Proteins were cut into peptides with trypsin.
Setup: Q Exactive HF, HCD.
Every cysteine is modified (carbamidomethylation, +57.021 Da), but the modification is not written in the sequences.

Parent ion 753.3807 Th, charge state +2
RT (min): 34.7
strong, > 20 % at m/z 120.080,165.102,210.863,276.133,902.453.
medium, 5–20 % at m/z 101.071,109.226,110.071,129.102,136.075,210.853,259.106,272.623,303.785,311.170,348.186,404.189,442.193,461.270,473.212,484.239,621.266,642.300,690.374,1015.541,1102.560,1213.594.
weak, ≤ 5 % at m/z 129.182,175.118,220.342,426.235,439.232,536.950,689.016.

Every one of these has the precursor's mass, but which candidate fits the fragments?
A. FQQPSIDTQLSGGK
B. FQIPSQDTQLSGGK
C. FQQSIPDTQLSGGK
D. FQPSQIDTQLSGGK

C, i.e. FQQSIPDTQLSGGK.

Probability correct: 99%
Peak identities: y4 at 348.19 | y5 at 461.27 | y7 at 690.37 | y9 at 902.45 | y10 at 1015.54 | y11 at 1102.56 | b2 at 276.13 | b3 at 404.19 | y1-H2O at 129.10 | y12-NH3 at 1213.59 | b2-NH3 at 259.11 | b4-H2O at 473.21 | internal QSIP at 426.24 | internal PDTQ at 442.19 | imm. Q at 101.07 | imm. F at 120.08